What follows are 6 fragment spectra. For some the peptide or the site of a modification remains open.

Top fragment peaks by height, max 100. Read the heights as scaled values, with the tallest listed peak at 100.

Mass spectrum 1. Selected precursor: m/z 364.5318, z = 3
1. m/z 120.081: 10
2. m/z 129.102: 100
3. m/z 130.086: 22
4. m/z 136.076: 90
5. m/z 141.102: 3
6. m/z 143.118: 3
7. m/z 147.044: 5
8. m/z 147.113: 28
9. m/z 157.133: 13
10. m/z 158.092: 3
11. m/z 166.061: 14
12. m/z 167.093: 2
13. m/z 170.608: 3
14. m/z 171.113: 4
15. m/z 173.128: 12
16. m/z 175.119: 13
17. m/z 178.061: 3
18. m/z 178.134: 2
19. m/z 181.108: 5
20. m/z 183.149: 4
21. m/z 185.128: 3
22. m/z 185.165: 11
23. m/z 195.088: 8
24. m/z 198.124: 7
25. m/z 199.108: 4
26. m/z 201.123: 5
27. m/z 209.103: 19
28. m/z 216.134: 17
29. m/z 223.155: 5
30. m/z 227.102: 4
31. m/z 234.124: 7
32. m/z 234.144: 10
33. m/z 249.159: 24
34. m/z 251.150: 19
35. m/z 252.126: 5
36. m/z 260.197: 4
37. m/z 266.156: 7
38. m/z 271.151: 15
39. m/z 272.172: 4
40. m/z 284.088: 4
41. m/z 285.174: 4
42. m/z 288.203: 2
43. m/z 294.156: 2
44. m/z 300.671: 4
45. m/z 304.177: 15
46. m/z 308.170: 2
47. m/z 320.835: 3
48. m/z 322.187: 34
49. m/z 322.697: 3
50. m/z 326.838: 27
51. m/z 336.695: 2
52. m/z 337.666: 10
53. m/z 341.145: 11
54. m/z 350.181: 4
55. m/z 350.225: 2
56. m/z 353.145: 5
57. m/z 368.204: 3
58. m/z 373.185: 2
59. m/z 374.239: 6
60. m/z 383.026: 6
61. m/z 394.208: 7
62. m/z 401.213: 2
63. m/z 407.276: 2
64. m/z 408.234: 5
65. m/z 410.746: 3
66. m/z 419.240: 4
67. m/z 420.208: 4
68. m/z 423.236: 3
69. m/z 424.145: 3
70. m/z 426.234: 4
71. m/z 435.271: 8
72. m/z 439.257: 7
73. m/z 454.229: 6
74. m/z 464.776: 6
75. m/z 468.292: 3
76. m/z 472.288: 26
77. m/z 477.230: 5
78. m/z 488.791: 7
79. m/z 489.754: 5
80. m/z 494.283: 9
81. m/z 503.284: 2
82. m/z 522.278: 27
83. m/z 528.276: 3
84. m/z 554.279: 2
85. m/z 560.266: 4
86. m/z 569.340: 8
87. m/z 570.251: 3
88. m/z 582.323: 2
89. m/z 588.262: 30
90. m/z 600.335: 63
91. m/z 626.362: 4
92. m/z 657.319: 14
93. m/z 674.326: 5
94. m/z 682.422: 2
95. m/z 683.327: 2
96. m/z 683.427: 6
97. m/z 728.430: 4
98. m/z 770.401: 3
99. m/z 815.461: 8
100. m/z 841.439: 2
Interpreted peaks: 129.102 (y(1)-H2O); 130.086 (y(1)-NH3); 147.113 (y(1)); 216.134 (y(2)-H2O); 223.155 (a(2)); 234.144 (y(2)); 251.150 (b(2)); 304.177 (b(3)-H2O); 322.187 (b(3)); 326.838 (y(10)+++); 336.695 (b(7)++); 353.145 (PT(-h2o)GD internal); 394.208 (b(8)++); 407.276 (a(4)); 419.240 (HALP internal); 420.208 (y(4)); 435.271 (b(4)); 477.230 (y(5)); 489.754 (y(10)++); 560.266 (y(6)); 657.319 (y(7)); 770.401 (y(8)); 841.439 (y(9))
Suggested sequence: IHALPT(-h2o)GDASK
Reliability: 0.90
Elemental formula: C48H78N14O15 | Theoretical neutral mass: 1090.5771 Da | Precursor error: -3.2 ppm | Share of listed intensity explained: 35% | Measured neutral mass: 1090.574 Da

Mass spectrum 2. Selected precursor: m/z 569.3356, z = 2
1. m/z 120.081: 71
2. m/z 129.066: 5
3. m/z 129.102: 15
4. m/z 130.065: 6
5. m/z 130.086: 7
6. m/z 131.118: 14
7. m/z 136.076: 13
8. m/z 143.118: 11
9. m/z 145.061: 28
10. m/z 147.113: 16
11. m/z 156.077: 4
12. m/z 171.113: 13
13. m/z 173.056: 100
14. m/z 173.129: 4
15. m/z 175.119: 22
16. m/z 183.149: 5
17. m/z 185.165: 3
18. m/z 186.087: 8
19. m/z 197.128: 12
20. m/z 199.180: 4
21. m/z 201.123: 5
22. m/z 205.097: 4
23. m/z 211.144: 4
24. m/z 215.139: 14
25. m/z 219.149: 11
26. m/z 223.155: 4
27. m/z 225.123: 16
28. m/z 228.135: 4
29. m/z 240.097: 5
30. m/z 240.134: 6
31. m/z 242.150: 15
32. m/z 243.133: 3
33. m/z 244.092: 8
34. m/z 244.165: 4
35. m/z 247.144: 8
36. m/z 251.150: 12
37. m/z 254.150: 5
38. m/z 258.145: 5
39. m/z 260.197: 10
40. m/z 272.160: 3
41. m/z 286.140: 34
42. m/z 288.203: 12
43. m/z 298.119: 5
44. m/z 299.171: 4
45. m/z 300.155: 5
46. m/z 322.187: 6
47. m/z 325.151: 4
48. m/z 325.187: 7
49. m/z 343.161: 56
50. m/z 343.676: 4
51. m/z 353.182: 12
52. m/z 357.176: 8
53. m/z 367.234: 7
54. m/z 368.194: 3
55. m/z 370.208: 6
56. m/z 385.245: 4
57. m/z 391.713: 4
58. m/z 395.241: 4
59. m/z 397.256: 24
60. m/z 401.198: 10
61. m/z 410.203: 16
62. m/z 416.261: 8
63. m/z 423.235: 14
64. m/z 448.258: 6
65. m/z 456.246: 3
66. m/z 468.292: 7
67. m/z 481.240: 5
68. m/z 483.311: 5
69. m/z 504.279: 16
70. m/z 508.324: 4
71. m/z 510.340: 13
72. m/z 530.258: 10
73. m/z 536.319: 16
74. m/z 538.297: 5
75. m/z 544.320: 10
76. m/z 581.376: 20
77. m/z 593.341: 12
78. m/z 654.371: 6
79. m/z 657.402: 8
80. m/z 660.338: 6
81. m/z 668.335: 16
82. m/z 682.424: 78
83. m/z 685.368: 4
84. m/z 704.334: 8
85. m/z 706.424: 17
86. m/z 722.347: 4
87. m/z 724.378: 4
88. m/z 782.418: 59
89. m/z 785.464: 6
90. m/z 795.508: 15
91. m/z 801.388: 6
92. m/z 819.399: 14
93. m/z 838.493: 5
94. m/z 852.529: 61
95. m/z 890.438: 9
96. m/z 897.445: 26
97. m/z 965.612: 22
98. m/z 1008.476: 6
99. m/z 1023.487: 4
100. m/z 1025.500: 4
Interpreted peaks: 129.102 (y(1)-H2O); 130.086 (y(1)-NH3); 145.061 (a(1)); 147.113 (y(1)); 173.056 (b(1)); 254.150 (GIT-H2O internal); 258.145 (a(2)); 260.197 (y(2)); 272.160 (GIT internal); 286.140 (b(2)); 322.187 (ALH internal); 325.151 (b(3)-H2O); 343.161 (b(3)); 385.245 (LGIT internal); 397.256 (y(3)); 423.235 (TALH internal); 456.246 (b(4)); 483.311 (y(9)++); 510.340 (y(4)); 581.376 (y(5)); 682.424 (y(6)); 795.508 (y(7)); 852.529 (y(8)); 965.612 (y(9))
Suggested sequence: (carb)-ELGITALHIK
Reliability: 0.90
Elemental formula: C51H88N14O15 | Theoretical neutral mass: 1136.6554 Da | Precursor error: +1.1 ppm | Share of listed intensity explained: 43% | Measured neutral mass: 1136.657 Da

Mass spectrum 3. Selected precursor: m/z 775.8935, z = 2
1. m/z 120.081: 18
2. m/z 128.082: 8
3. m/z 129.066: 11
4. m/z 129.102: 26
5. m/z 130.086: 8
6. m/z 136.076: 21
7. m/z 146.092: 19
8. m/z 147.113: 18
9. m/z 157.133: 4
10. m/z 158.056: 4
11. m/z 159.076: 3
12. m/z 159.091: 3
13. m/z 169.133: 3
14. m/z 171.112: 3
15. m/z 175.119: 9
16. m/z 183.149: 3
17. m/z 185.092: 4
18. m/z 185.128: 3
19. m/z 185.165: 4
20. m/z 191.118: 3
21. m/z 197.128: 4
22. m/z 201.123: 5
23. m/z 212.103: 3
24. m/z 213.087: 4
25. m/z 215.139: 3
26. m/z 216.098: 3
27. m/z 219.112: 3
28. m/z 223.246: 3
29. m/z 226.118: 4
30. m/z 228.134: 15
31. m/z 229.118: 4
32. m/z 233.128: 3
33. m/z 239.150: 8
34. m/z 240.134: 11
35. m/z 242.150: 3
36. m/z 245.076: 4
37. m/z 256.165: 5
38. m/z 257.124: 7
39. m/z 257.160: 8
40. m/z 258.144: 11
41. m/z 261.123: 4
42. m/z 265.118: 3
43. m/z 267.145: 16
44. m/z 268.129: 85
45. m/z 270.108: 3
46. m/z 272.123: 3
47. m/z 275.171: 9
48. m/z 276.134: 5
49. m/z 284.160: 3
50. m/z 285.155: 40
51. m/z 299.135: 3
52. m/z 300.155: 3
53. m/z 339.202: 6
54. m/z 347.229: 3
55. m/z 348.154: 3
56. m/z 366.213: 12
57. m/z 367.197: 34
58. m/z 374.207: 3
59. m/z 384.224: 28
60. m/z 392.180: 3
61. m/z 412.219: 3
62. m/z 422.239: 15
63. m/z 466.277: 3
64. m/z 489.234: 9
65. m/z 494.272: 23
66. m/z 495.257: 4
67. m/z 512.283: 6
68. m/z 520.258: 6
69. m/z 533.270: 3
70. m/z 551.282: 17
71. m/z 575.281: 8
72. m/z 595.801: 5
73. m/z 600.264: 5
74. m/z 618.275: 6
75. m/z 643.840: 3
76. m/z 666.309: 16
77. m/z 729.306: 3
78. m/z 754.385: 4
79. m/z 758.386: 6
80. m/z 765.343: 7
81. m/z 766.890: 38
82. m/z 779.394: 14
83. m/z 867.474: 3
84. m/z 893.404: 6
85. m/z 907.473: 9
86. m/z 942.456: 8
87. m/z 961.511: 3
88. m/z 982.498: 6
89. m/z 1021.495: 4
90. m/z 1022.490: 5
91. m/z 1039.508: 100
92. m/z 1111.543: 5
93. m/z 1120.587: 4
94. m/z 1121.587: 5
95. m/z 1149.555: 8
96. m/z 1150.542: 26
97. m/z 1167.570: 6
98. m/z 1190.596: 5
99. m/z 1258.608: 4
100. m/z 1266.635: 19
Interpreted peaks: 120.081 (imm(F)); 129.102 (y(1)-H2O); 130.086 (y(1)-NH3); 136.076 (imm(Y)); 147.113 (y(1)); 201.123 (LD-CO internal); 226.118 (QP internal); 228.134 (VQ internal); 229.118 (LD internal); 233.128 (PY-CO internal); 245.076 (DE internal); 256.165 (K(fo)V internal); 257.160 (a(2)); 258.144 (y(2)-NH3); 261.123 (PY internal); 267.145 (b(2)-H2O); 268.129 (b(2)-NH3); 275.171 (y(2)); 276.134 (FQ internal); 285.155 (b(2)); 366.213 (b(3)-H2O); 367.197 (b(3)-NH3); 374.207 (PYL internal); 384.224 (b(3)); 392.180 (YLD internal); 422.239 (y(3)); 489.234 (PYLD internal); 494.272 (b(4)-H2O); 495.257 (b(4)-NH3); 512.283 (b(4)); 520.258 (y(8)++); 533.270 (y(4)-H2O); 551.282 (y(4)); 575.281 (y(9)-H2O++); 618.275 (PYLDE internal); 666.309 (y(5)); 754.385 (b(6)-H2O); 765.343 (PYLDEF internal); 766.890 (p-H2O++); 779.394 (y(6)); 867.474 (b(7)-H2O); 942.456 (y(7)); 982.498 (b(8)-H2O); 1021.495 (y(8)-H2O); 1022.490 (y(8)-NH3); 1039.508 (y(8)); 1111.543 (b(9)-H2O); 1149.555 (y(9)-H2O); 1150.542 (y(9)-NH3); 1167.570 (y(9)); 1258.608 (b(10)-H2O); 1266.635 (y(10))
Suggested sequence: QK(fo)VQPYLDEFQK
Reliability: 0.90
Elemental formula: C71H107N17O22 | Theoretical neutral mass: 1549.7777 Da | Precursor error: -3.4 ppm | Share of listed intensity explained: 77% | Measured neutral mass: 1549.772 Da

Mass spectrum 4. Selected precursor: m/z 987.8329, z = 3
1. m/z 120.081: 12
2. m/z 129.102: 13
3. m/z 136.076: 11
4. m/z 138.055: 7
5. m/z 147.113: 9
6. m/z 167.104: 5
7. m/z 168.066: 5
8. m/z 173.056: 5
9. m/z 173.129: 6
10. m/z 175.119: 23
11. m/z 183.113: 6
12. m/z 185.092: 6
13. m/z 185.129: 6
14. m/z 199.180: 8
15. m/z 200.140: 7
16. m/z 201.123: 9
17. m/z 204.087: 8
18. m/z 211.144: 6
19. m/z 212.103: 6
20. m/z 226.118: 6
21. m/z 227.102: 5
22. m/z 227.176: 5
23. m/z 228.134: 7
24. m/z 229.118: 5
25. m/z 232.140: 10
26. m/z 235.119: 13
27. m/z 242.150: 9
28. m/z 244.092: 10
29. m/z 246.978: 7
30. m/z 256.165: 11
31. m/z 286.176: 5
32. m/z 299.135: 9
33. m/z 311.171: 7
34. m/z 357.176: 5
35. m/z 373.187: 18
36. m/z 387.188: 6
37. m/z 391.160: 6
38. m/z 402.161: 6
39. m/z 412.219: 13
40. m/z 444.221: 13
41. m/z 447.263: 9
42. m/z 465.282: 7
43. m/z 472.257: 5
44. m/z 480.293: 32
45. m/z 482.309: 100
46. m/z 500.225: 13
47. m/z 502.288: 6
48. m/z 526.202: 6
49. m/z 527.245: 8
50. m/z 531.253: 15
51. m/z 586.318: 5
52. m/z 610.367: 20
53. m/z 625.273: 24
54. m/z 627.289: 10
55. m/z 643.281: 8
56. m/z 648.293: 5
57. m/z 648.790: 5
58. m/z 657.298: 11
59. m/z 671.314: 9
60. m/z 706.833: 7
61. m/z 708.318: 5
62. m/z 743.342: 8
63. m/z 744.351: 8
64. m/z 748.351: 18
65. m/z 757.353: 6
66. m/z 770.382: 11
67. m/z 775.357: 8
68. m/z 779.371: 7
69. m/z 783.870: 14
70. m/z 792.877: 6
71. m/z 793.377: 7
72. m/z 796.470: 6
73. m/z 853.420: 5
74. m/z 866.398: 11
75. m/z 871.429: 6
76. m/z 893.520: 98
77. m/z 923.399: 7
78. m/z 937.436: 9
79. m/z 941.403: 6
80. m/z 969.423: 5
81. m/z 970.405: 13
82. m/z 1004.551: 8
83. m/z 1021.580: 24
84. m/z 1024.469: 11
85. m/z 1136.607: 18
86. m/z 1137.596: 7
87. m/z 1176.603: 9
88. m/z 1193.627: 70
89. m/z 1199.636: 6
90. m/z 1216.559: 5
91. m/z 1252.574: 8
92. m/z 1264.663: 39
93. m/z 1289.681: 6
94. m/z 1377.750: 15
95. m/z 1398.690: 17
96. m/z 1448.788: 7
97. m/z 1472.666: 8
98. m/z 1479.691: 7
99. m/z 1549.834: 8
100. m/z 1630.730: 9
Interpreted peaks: 120.081 (imm(F)); 173.056 (GD internal); 173.129 (VT-CO internal); 175.119 (y(1)); 183.113 (VT-H2O internal); 185.092 (SP internal); 185.129 (AL internal); 200.140 (QV-CO internal); 201.123 (VT internal); 211.144 (PL internal); 212.103 (PN internal); 226.118 (QP internal); 228.134 (QV internal); 242.150 (LAG internal); 244.092 (DQ internal); 256.165 (ALA internal); 286.176 (TAL internal); 299.135 (PNS internal); 311.171 (VPN internal); 357.176 (LAGD internal); 373.187 (PFQ internal); 391.160 (b(4)); 412.219 (QPSV internal); 447.263 (y(8)++); 465.282 (y(4)-NH3); 472.257 (PFQV internal); 482.309 (y(4)); 502.288 (y(9)-H2O++); 526.202 (b(5)-H2O); 610.367 (y(5)); 625.273 (b(6)-H2O); 643.281 (b(6)); 648.293 (b(12)-H2O++); 648.790 (b(12)-NH3++); 657.298 (b(12)++); 671.314 (PNSPFQ internal); 706.833 (b(13)++); 748.351 (b(14)-H2O++); 757.353 (b(14)++); 783.870 (b(15)-H2O++); 792.877 (b(15)++); 793.377 (b(15)++ isotope); 796.470 (y(7)); 893.520 (y(8)); 923.399 (b(9)-H2O); 941.403 (b(9)); 1004.551 (y(9)-NH3); 1021.580 (y(9)); 1136.607 (y(10)); 1176.603 (y(11)-NH3); 1193.627 (y(11)); 1264.663 (y(12)); 1377.750 (y(13)); 1448.788 (y(14)); 1549.834 (y(15))
Suggested sequence: FGGEH(ox)VPNSPFQVTALAGDQPSVQPPLR
Reliability: 0.75
Measured neutral mass: 2960.477 Da

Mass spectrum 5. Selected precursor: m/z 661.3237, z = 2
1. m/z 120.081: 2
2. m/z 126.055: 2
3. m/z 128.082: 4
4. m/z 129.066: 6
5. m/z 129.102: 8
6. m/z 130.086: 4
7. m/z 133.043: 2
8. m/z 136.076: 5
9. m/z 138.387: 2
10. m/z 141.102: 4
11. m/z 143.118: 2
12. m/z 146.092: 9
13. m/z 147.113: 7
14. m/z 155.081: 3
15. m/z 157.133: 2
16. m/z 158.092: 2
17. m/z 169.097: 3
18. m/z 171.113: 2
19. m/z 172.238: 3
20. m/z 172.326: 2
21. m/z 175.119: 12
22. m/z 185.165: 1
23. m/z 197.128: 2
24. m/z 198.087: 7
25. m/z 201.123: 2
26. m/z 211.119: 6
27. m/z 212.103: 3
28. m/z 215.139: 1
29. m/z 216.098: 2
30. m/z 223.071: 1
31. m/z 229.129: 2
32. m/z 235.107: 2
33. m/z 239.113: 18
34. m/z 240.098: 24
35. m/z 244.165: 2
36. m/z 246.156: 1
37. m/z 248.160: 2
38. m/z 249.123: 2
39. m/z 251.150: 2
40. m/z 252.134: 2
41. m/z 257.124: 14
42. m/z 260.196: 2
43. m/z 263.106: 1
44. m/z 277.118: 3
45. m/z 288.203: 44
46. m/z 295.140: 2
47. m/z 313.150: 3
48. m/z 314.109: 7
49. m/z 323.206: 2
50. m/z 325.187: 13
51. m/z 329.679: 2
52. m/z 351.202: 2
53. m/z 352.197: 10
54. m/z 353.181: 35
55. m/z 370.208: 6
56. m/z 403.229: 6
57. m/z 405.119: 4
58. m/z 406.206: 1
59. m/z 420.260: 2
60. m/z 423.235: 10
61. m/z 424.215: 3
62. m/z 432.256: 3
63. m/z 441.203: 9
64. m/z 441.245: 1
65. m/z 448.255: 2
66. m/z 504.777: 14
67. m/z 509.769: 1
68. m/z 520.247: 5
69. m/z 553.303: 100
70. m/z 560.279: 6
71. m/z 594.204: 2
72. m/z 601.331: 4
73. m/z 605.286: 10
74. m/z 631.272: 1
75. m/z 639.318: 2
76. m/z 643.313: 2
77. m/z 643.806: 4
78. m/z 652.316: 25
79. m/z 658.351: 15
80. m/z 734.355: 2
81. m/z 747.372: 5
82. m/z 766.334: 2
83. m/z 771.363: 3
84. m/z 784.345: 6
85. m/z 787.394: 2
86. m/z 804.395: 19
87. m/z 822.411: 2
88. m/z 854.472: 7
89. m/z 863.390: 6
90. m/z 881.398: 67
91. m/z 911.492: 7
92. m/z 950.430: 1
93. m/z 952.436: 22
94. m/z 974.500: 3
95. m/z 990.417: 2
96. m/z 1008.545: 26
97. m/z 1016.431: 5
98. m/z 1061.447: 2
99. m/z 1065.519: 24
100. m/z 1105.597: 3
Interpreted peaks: no ion series assigned
Suggested sequence: no confident match
Measured neutral mass: 1320.633 Da

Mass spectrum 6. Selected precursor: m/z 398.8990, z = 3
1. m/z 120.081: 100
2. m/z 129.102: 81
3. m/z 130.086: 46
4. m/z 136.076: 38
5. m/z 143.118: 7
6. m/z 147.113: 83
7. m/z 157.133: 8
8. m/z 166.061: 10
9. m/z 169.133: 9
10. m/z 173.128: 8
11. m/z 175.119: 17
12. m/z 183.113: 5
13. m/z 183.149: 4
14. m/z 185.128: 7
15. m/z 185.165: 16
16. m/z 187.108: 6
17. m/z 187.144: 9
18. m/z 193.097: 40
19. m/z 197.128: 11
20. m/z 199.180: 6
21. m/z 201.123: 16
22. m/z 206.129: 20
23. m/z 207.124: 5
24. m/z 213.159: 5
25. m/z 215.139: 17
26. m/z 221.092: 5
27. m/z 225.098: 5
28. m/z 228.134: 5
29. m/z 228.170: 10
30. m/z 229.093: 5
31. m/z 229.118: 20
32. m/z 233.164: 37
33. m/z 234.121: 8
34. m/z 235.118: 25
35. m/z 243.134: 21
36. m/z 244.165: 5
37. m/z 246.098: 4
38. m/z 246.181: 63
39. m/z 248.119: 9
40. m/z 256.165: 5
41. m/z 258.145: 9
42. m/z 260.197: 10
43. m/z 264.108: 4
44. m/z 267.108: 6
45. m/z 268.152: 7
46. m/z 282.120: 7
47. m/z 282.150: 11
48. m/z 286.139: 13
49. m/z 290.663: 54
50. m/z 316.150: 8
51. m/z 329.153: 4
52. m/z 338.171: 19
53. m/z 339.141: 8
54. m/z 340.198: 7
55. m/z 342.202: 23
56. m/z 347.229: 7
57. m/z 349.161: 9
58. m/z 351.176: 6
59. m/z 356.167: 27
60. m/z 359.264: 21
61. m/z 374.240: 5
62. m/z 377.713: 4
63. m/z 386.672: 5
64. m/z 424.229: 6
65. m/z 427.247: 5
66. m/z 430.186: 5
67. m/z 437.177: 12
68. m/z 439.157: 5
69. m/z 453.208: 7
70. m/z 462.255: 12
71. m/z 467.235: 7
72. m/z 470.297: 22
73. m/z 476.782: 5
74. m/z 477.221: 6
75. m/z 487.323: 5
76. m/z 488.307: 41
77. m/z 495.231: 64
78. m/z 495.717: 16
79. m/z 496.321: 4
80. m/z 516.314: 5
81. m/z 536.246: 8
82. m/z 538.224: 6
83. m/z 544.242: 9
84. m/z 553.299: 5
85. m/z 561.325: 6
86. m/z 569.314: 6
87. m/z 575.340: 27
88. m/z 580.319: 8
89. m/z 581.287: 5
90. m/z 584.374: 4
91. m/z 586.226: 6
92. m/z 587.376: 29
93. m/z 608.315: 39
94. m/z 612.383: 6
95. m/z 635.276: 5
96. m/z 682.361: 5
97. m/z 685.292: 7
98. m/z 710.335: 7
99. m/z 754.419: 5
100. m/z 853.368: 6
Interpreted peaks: 129.102 (y(1)-H2O); 130.086 (y(1)-NH3); 147.113 (y(1)); 228.170 (y(2)-H2O); 246.181 (y(2)); 248.119 (b(5)++); 264.108 (b(3)-H2O); 282.120 (b(3)); 339.141 (b(4)); 342.202 (IVE internal); 351.176 (HGK(fo) internal); 359.264 (y(3)); 467.235 (a(5)); 470.297 (y(4)-H2O); 477.221 (b(5)-H2O); 488.307 (y(4)); 495.231 (b(5)); 580.319 (a(6)); 587.376 (y(5)); 608.315 (b(6))
Suggested sequence: GSHGK(fo)IVELVK
Reliability: 0.90
Elemental formula: C53H91N15O16 | Theoretical neutral mass: 1193.6768 Da | Precursor error: -1.4 ppm | Share of listed intensity explained: 38% | Measured neutral mass: 1193.675 Da

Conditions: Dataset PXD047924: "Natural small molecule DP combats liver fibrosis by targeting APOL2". The origin of the sample is Homo sapiens. The sample: strain: LX-2; material: hepatic stellate cell lysate (in vitro labeling); comparison: 10 µM DP-PT probe versus 10 µM DP-PT probe plus 50 µM DP. Proteolysis: trypsin. MS/MS on Q Exactive, fragmentation by HCD.